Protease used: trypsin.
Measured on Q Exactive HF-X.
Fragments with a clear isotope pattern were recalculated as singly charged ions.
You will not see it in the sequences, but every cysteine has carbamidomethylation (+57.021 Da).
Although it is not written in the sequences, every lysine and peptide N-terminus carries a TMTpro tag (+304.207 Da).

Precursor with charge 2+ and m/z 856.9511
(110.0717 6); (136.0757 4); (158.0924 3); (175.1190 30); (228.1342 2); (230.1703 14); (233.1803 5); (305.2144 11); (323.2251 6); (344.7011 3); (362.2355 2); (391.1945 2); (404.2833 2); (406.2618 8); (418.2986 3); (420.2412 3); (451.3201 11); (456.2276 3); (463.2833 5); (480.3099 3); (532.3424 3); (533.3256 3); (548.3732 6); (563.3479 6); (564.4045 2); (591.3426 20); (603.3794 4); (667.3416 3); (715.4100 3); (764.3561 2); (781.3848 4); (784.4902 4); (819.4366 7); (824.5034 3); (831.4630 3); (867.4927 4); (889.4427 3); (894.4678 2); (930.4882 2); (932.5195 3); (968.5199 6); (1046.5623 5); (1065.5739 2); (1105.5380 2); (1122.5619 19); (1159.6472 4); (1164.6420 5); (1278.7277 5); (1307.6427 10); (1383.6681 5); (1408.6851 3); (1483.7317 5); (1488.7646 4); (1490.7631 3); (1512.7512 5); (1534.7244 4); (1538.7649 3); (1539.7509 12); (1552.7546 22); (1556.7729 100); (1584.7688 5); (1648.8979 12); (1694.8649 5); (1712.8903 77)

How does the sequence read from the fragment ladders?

A neutral mass of 1711.888 Da follows from the precursor at m/z 856.9511 with charge 2+.

Take water plus a proton (19.018) as the start and read the y series from the C-terminus:
y1 175.1190: +156.1012 = R
y3 391.1945: +216.0755 = a gap (could be D + T, or E + S, in either order)
y5 667.3416: +276.1471 = a gap (could be L/I + Y, in either order)
y6 781.3848: +114.0432 = N
y7 894.4678: +113.0830 = L/I
y9 1122.5619: +228.0941 = a gap (could be D + L/I, or E + V, or M + P, or N + N, in either order)
y11 1307.6427: +185.0808 = a gap (could be A + N, or G + Q, in either order)
From the final y ion to the full peptide (MH+): 405.25 = T with the terminal +304.21

b ladder as read from the N-terminus, with a proton (1.007) as the base:
b1 406.2618: +405.2545 = T with the terminal +304.21
b2 463.2833: +57.0215 = G
b3 591.3426: +128.0593 = Q
b5 819.4366: +228.0940 = a gap (could be D + L/I, or E + V, or M + P, or N + N, in either order)
b6 932.5195: +113.0829 = L/I
b7 1046.5623: +114.0428 = N
b8 1159.6472: +113.0849 = L/I

Between the cleavages of b 1159.6472 and y 391.1945, by the precursor mass: 163.06 = Y

Partial sequence: TGQ(228.0940 Da)LNLY(216.0755 Da)R. Leu and Ile weigh the same, so both are written L.

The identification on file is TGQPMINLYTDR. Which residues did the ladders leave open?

PM weighs 228.093, for the gap of 228.0940.
TD weighs 216.075, for the gap of 216.0755.
Peptide mass: 1711.889 Da (calculated).

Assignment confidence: 0.99
Peak annotations: y1 (175.1190); y3 (391.1945); y5 (667.3416); y6 (781.3848); y7 (894.4678); y9 (1122.5619); y11 (1307.6427); b1 (406.2618); b2 (463.2833); b3 (591.3426); b5 (819.4366); b6 (932.5195); b7 (1046.5623); b8 (1159.6472); y1-NH3 (158.0924); y6-NH3 (764.3561); y9-NH3 (1105.5380); a3 (563.3479); precursor (1712.8903); internal PMIN (456.2276); imm Y (136.0757); whole tag (305.2144)